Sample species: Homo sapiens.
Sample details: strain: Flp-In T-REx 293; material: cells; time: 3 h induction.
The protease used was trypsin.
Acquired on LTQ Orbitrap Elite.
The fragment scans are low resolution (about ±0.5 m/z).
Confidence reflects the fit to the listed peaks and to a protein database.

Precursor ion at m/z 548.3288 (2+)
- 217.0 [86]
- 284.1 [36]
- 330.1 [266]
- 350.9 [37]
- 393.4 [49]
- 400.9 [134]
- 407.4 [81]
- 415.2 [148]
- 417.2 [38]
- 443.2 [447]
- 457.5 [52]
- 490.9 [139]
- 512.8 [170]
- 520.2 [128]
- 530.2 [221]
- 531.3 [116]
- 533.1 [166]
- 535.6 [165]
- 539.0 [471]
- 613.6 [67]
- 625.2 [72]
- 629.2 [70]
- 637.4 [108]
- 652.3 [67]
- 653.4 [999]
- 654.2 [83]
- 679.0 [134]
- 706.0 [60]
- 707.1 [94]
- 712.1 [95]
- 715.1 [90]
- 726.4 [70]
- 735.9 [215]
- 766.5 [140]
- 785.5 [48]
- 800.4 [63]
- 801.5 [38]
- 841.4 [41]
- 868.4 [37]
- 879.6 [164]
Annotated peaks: [(217.0, "b2"), (330.1, "b3"), (393.4, "y3"), (415.2, "a4"), (443.2, "b4"), (539.0, "parent-H2O++"), (653.4, "y5"), (654.2, "y5 isotope"), (766.5, "y6"), (879.6, "y7")]
Suggested sequence: SELIPYLVR(+6) [0.98]
Molecular formula: C45[13C]6H84N12O14; Mass error: -0.1 ppm; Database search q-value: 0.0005; Protein: Translation initiation factor eIF2B subunit gamma (EIF2B3, Q9NR50); Taxon: Homo sapiens; Measured neutral mass: 1094.643 Da